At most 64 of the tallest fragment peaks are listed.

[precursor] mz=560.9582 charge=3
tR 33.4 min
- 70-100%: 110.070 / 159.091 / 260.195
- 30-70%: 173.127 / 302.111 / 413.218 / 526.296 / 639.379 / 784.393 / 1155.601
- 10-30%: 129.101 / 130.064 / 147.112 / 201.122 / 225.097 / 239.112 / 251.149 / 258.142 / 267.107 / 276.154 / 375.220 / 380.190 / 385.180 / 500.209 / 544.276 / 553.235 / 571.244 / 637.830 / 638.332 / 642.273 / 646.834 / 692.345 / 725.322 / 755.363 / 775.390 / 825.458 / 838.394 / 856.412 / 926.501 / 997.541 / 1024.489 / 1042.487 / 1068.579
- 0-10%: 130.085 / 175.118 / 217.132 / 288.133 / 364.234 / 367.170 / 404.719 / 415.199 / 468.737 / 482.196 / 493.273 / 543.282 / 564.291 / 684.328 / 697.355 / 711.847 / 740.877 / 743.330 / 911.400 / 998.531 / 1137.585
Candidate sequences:
1. ISSTHSAATWLLHEK | 99%
Mods: none; Calculated mass: 1679.8631 Da; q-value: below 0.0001; Measured neutral mass: 1679.853 Da
What each peak is:
| m/z | ion |
|---|---|
| 110.070 | immonium H |
| 129.101 | y1-H2O |
| 130.085 | y1-NH3 |
| 147.112 | y1 |
| 159.091 | immonium W |
| 173.127 | a2 |
| 201.122 | b2 |
| 225.097 | internal HS |
| 239.112 | internal TH |
| 251.149 | internal LH |
| 258.142 | y2-H2O |
| 267.107 | internal HE |
| 276.154 | y2 |
| 288.133 | internal TW |
| 364.234 | internal LLH |
| 367.170 | internal HSAA |
| 380.190 | internal LHE |
| 404.719 | y6-NH3++ |
| 493.273 | internal LLHE |
| 526.296 | y4 |
| 637.830 | y11-H2O++ |
| 638.332 | y11-H2O++ isotope |
| 639.379 | y5 |
| 646.834 | y11++ |
| 684.328 | b7 |
| 697.355 | y12++ |
| 740.877 | y13++ |
| 755.363 | b8 |
| 775.390 | y14-H2O++ |
| 784.393 | y14++ |
| 825.458 | y6 |
| 838.394 | b9-H2O |
| 856.412 | b9 |
| 926.501 | y7 |
| 997.541 | y8 |
| 1024.489 | b10-H2O |
| 1042.487 | b10 |
| 1068.579 | y9 |
| 1155.601 | y10 |

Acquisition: The digestion used trypsin. Fragmentation by HCD; spectra measured on Orbitrap Exploris 480.